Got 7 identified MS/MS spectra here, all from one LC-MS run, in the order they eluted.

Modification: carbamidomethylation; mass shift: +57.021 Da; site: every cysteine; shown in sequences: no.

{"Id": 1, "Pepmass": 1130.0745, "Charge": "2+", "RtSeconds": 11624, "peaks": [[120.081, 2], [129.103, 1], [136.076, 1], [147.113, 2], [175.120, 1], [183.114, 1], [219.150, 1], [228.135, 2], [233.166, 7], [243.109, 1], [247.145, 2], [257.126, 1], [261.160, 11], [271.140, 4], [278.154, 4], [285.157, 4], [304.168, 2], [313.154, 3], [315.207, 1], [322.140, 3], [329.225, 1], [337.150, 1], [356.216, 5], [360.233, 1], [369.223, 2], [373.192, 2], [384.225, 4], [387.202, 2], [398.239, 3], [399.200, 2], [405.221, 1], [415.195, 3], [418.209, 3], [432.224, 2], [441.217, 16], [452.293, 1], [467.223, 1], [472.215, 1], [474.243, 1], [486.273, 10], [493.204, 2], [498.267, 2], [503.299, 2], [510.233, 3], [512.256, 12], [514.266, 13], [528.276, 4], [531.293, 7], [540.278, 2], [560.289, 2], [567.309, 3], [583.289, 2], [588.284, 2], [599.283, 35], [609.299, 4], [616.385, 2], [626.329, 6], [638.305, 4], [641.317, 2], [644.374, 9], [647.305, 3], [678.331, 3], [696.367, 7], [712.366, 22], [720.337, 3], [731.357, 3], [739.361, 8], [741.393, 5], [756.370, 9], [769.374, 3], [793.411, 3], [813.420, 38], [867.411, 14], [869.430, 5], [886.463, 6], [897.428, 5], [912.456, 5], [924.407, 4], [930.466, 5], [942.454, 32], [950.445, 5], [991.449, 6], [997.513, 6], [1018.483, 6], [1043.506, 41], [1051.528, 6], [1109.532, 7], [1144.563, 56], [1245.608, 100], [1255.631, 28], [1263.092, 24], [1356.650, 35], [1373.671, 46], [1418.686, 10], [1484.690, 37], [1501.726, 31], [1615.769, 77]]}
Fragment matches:
- imm F, 120.081
- y_1-H2O, 129.103
- imm Y, 136.076
- y_1, 147.113
- internal-FV-CO, 219.150
- internal-NL, 228.135
- a_2, 233.166
- internal-NQ, 243.109
- internal-FV, 247.145
- internal-QQ, 257.126
- b_2, 261.160
- internal-VGN, 271.140
- y_2, 278.154
- internal-GNL, 285.157
- internal-FVG, 304.168
- internal-SAY, 322.140
- b_3, 360.233
- internal-VGNL, 384.225
- internal-GNLN, 399.200
- internal-FVGN, 418.209
- y_3, 441.217
- internal-NQQT, 472.215
- a_5, 503.299
- y_4, 512.256
- b_5-NH3, 514.266
- b_5, 531.293
- y_5, 599.283
- a_6, 616.385
- b_6, 644.374
- y_12-H2O²⁺, 678.331
- y_6, 712.366
- b_7-NH3, 741.393
- y_7, 813.420
- b_8, 886.463
- y_8, 942.454
- y_17²⁺, 950.445
- b_9-NH3, 997.513
- y_9, 1043.506
- y_10, 1144.563
- y_11, 1245.608
- y_12-NH3, 1356.650
- y_12, 1373.671
- y_13-NH3, 1484.690
- y_13, 1501.726
- y_14, 1615.769
ID: IFVGNLNQQTTTETLSAYMK
Reliability: very strong, 99%

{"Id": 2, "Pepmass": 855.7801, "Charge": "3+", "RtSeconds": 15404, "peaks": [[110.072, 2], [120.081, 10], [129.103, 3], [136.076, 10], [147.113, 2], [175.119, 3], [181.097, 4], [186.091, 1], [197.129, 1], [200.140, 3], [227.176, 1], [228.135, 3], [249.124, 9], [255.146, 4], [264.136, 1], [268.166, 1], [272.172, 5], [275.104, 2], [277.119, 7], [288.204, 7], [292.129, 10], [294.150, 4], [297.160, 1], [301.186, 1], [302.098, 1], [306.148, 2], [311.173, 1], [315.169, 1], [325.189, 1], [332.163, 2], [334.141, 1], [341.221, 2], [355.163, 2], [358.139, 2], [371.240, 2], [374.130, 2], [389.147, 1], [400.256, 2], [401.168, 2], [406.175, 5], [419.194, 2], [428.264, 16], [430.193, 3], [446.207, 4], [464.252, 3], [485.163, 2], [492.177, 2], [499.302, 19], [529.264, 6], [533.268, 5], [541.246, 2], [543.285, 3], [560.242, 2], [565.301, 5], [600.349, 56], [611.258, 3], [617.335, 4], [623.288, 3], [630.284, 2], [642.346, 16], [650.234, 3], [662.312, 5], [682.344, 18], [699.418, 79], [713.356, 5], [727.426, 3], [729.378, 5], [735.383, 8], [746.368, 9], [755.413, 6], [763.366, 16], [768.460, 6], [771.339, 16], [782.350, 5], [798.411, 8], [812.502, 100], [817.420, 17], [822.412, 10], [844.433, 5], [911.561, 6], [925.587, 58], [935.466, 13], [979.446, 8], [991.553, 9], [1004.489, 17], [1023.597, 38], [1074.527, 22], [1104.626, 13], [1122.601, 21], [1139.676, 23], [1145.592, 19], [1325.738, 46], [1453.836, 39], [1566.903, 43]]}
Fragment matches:
- imm F, 120.081
- imm Y, 136.076
- y_1, 175.119
- internal-VP, 197.129
- internal-II, 227.176
- internal-AGV, 228.135
- a_2, 249.124
- y_2-NH3, 255.146
- y_2, 272.172
- b_2, 277.119
- internal-DAD, 302.098
- a_3, 306.148
- internal-KDA, 315.169
- internal-AGVP, 325.189
- b_3, 334.141
- y_3, 371.240
- internal-GSND, 374.130
- internal-DADV, 401.168
- y_4, 428.264
- internal-KDAD, 430.193
- y_5, 499.302
- y_6, 600.349
- b_6, 650.234
- y_7, 699.418
- y_14²⁺, 727.426
- b_14²⁺, 771.339
- y_8, 812.502
- y_9, 925.587
- y_11, 1139.676
- y_13, 1325.738
- y_14, 1453.836
- y_15, 1566.903
ID: FEGSNDYSVLKDADVIIVTAGVPR
Reliability: very strong, 99%

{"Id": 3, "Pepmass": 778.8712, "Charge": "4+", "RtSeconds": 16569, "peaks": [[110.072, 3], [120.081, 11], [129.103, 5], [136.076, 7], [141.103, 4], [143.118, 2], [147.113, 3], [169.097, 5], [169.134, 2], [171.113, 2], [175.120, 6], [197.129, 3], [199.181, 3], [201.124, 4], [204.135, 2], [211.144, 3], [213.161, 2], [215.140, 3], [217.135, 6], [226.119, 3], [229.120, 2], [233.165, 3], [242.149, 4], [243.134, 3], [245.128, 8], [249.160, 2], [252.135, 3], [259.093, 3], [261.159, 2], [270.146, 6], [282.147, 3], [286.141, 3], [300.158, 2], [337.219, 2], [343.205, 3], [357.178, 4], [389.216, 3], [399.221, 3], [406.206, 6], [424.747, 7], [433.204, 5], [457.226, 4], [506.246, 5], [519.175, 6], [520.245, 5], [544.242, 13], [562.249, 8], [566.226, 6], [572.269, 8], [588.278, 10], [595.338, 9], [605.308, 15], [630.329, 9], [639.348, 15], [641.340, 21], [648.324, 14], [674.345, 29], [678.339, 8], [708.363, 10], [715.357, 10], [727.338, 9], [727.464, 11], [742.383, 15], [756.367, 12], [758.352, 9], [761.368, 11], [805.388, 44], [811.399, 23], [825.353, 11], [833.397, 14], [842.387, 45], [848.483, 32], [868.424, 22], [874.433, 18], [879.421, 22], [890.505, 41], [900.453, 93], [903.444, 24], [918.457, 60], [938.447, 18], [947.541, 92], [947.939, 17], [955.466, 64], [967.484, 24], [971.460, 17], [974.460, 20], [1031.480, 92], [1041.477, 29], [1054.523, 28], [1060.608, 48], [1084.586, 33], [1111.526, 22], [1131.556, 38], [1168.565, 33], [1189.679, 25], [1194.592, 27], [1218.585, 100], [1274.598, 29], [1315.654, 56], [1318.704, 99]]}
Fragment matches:
- imm H, 110.072
- imm F, 120.081
- y_1, 175.120
- b_3, 282.147
- y_5, 641.340
- y_6, 756.367
- b_17²⁺, 879.421
- y_7, 903.444
- y_16-H2O²⁺, 938.447
- b_18²⁺, 947.939
- y_18²⁺, 1041.477
- y_9, 1131.556
- y_10, 1218.585
ID: [Acetyl]-AAPATLSTFETSHAGCLHSVEFDFFATR
Reliability: strong, 90%

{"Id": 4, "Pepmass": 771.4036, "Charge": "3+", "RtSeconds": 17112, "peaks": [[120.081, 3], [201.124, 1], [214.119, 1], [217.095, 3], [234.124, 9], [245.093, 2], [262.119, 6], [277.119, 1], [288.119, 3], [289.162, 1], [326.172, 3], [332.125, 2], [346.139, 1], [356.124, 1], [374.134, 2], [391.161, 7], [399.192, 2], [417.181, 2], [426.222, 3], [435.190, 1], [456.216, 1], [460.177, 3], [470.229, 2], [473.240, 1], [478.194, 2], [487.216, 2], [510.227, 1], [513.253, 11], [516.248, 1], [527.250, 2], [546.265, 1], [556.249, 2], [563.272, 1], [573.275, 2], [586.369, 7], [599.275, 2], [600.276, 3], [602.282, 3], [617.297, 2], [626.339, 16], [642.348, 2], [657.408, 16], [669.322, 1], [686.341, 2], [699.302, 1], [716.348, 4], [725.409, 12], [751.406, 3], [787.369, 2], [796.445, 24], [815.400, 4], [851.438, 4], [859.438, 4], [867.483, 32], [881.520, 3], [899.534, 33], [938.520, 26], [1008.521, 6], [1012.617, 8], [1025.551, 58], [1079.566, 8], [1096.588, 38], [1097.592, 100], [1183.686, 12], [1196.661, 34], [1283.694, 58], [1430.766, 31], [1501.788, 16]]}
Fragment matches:
- imm F, 120.081
- b_2, 214.119
- y_5, 586.369
- y_6, 657.408
- b_6-NH3, 669.322
- b_7, 815.400
- y_8-H2O, 881.520
- y_8, 899.534
- y_9, 1012.617
- y_11, 1183.686
ID: VNPIDFENAEGNLELANALLR
Reliability: strong, 90%

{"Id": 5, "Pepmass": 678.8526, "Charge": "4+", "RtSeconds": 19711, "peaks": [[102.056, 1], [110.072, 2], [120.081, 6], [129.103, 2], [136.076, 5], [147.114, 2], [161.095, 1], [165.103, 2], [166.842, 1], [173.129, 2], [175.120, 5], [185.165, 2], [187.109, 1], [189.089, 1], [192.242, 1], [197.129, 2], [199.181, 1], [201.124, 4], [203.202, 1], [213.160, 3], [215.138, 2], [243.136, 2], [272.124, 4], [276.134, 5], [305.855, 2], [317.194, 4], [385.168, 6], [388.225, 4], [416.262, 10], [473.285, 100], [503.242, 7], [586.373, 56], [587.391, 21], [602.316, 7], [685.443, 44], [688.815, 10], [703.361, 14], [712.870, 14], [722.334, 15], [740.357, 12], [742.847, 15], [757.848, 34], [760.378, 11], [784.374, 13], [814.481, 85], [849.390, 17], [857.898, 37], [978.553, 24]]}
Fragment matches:
- imm E, 102.056
- imm H, 110.072
- a_2, 161.095
- y_1, 175.120
- internal-VL-CO, 185.165
- b_2, 189.089
- internal-LT-H2O, 197.129
- internal-VL, 213.160
- internal-LT, 215.138
- internal-LE, 243.136
- internal-AAE, 272.124
- y_3, 317.194
- y_4, 416.262
- y_5, 473.285
- y_6, 586.373
- y_7, 685.443
- b_14²⁺, 722.334
- b_15²⁺, 757.848
- b_16-H2O²⁺, 784.374
- y_8, 814.481
- b_17-NH3²⁺, 849.390
- b_17²⁺, 857.898
ID: TSSSETATQLTHQAAAEALEVLGVAAR
Reliability: strong, 90%

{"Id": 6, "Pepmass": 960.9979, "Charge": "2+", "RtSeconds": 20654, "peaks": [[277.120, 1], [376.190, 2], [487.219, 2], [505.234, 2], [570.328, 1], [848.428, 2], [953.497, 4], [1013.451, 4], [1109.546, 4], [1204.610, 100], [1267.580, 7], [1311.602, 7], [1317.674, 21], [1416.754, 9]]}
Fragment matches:
- b_2, 277.120
- b_3, 376.190
- b_4-H2O, 487.219
- b_4, 505.234
- y_10, 1204.610
- y_11, 1317.674
- y_12, 1416.754
ID: EFVEVLPISGWLNFDR
Reliability: strong, 90%

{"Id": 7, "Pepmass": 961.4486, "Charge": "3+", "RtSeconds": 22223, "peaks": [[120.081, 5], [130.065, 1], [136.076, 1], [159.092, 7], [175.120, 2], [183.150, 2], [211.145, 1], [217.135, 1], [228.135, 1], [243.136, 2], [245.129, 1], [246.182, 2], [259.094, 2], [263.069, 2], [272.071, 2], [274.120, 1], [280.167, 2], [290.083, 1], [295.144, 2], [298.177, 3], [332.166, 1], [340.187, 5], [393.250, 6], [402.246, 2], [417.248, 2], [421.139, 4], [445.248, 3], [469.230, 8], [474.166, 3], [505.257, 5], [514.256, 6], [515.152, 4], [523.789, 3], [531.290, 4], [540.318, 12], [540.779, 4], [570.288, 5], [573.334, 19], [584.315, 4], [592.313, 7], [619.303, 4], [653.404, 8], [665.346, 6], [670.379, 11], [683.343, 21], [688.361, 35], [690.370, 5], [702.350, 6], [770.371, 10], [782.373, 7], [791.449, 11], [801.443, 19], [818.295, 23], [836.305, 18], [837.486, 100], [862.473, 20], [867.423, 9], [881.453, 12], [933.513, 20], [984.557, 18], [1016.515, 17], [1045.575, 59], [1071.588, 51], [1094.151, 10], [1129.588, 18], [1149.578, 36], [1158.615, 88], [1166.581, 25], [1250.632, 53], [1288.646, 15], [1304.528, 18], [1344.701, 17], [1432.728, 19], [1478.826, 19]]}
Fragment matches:
- imm F, 120.081
- imm W, 159.092
- y_2, 246.182
- b_2, 263.069
- internal-PSI-H2O, 280.167
- internal-PSI, 298.177
- internal-PLE, 340.187
- y_3, 393.250
- b_4, 421.139
- internal-FPSI, 445.248
- internal-PLEE, 469.230
- b_5-H2O, 474.166
- y_4, 540.318
- internal-PSIFF, 592.313
- y_5, 653.404
- b_8-H2O, 818.295
- b_8, 836.305
- y_7, 837.486
- y_8, 984.557
- y_9, 1071.588
- y_10, 1158.615
- b_12, 1304.528
- y_11, 1344.701
ID: M[Oxidation]DGTANETPLEEFSWSSFPSIFFVK
Reliability: very strong, 99%

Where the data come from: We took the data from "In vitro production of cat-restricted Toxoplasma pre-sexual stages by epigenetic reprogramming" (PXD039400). Organisms in this study: Homo sapiens and Toxoplasma gondii RH. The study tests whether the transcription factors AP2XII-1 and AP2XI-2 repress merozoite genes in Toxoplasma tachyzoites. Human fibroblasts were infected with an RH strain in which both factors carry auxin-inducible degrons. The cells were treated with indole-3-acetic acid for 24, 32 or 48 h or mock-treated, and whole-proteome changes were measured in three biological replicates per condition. Experimental condition: strain: RH AP2XII-1 mAID / AP2XI-2 mAID; material: infected human foreskin fibroblast cells; genotype: AP2XII-1 and AP2XI-2 conditional double knockdown (auxin-inducible degron); treatment: indole-3-acetic acid (AP2 depletion); time: 48 h; medium: DMEM with 10% fetal bovine serum. The protease here was trypsin. Tandem mass spectra were obtained on Q Exactive HF.